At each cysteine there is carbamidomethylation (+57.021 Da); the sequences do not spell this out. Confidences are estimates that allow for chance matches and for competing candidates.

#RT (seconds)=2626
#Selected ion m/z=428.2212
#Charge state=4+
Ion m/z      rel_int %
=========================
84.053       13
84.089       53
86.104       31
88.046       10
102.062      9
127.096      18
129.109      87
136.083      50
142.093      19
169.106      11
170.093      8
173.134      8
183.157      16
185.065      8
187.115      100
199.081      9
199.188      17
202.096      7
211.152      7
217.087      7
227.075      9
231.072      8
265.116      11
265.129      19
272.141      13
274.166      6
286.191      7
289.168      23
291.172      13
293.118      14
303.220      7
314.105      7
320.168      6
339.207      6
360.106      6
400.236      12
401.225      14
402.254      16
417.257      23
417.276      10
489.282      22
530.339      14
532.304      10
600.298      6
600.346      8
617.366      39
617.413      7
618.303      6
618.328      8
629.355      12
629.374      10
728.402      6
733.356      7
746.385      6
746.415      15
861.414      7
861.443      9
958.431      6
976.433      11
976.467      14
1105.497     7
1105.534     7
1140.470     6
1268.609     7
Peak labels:
| m/z | ion |
|---|---|
| 417.257 | y3 |
| 530.339 | y4 |
| 617.366 | y5 |
| 746.415 | y6 |
| 861.443 | y7 |
| 976.467 | y8 |
| 1105.497 | y9 |
| 286.191 | y2-NH3 |
| 400.236 | y3-NH3 |
| 600.346 | y5-NH3 |
| 728.402 | y6-H2O |
Putative peptide: DVVKYEDDESLNRK, probable
Modified residues: none | Molecular formula: C72H116N20O28 | Theoretical neutral mass: 1708.8268 Da | Error: +16.9 ppm | Intensity explained: 16% | Measured neutral mass: 1708.856 Da | Stretches of unproven order: D1-Y5, N12-K14

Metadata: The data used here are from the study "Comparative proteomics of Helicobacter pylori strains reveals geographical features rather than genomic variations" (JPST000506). Conditions of this sample: organism: Helicobacter pylori. enzyme=trypsin.